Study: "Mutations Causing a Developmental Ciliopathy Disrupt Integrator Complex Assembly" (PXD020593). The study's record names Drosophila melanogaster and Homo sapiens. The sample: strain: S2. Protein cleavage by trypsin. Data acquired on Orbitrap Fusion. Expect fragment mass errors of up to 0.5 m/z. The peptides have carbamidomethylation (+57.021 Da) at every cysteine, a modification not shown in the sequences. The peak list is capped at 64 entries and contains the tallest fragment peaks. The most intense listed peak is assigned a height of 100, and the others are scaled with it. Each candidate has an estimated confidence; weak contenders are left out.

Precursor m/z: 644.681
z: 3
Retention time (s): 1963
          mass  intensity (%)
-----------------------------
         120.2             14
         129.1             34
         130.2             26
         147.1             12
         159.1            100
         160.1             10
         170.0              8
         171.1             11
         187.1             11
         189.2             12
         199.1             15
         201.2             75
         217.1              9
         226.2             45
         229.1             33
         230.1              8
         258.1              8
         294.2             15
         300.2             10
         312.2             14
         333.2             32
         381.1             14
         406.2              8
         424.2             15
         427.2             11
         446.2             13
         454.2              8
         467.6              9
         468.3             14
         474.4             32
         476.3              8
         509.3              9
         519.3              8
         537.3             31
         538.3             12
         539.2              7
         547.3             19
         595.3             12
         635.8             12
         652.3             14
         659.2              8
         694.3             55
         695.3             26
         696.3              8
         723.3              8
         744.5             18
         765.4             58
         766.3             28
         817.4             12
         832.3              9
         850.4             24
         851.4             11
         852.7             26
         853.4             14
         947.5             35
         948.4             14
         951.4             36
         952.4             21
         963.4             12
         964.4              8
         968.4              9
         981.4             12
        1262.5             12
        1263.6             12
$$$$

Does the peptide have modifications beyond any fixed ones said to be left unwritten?
None.

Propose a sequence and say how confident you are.
1. ESLDPKPTIWAFTLWK, probability 99%

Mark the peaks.
Imm-F 120.2 | y1-H2O 129.1 | y1 147.1 | Imm-W 159.1 | b2 217.1 | y2 333.2 | b4-H2O 427.2 | y3 446.2 | y7 2+ 476.3 | y4 547.3 | b6-H2O 652.3 | y5 694.3 | y5 13C 695.3 | y12 2+ 744.5 | y6 765.4 | y6 13C 766.3 | b8-H2O 850.4 | b8-H2O 13C 851.4 | y7 951.4 | y7 13C 952.4 | b9-H2O 963.4 | b9-H2O 13C 964.4 | b9 981.4 | y10 1262.5 | y10 13C 1263.6